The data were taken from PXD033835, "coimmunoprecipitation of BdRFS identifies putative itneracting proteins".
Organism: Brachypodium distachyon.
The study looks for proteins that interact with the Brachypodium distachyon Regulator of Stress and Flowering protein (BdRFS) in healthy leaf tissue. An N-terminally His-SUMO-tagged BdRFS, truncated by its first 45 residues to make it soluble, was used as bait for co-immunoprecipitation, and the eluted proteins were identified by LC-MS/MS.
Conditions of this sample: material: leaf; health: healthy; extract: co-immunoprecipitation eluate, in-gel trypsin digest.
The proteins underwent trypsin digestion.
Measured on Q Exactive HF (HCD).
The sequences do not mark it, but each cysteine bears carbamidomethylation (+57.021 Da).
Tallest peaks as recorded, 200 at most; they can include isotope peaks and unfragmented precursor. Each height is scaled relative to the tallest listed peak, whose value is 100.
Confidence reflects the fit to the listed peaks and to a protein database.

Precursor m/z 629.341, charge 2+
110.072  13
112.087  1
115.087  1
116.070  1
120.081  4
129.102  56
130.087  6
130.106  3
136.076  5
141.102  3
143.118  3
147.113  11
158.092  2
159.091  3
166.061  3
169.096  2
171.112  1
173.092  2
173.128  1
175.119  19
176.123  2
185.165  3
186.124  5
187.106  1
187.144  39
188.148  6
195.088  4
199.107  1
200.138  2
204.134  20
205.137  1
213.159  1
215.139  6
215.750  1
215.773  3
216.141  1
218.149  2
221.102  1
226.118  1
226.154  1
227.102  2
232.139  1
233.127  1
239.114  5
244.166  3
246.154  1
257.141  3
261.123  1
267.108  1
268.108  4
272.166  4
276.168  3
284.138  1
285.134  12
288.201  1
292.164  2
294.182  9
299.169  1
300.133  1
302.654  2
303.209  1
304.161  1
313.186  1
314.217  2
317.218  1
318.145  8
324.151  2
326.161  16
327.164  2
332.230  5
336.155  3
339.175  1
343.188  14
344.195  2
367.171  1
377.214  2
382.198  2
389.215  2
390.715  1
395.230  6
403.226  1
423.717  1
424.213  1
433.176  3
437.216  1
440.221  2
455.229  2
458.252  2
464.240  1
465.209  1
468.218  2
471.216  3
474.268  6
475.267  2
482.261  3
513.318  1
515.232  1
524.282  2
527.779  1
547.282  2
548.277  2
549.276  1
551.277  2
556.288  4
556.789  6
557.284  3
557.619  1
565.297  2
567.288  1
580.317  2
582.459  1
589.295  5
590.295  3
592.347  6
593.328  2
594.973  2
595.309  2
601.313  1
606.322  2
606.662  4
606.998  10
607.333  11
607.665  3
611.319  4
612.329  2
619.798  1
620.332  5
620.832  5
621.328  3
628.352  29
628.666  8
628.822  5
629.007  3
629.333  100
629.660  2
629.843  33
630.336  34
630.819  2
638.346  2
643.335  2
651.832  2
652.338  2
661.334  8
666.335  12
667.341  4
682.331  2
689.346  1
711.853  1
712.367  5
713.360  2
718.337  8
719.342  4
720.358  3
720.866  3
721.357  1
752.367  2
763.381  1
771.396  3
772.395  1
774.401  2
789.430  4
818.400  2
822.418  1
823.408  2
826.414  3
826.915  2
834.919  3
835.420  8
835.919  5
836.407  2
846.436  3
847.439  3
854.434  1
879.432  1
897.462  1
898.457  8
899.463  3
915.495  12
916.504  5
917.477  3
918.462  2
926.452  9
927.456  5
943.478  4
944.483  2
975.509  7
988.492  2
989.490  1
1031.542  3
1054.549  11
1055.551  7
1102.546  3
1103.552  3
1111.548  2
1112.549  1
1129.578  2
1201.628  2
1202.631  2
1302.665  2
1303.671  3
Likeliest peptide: WRPPEPYKGK, firm
Mods: none
Elemental formula: C60H88N16O14
Theoretical neutral mass: 1256.6666 Da
Share of listed intensity explained: 29%
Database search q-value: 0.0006
Organism: Brachypodium distachyon
Observed mass: 1256.667 Da
Annotation:
112.09  immonium R-NH3
129.10  y1-H2O
130.09  y1-NH3
130.11  y1-H2O isotope
136.08  immonium Y
147.11  y1
159.09  immonium W
186.12  y2-H2O
187.11  y2-NH3
204.13  y2
205.14  y2 isotope
314.22  y3-H2O
326.16  b2-NH3
327.16  b2-NH3 isotope
332.23  y3
343.19  b2
344.20  b2 isotope
382.20  b6++
458.25  y8++
527.78  b8++
547.28  b9-H2O++
556.29  b9++
556.79  b9++ isotope
592.35  y5
620.33  parent-H2O++
620.83  parent-H2O++ isotope
621.33  parent-H2O++ 2nd isotope
638.35  a5
666.34  b5
667.34  b5 isotope
712.37  internal PPEPYK
898.46  a7
899.46  a7 isotope
915.50  y8
916.50  y8 isotope
926.45  b7
927.46  b7 isotope
1054.55  b8
1055.55  b8 isotope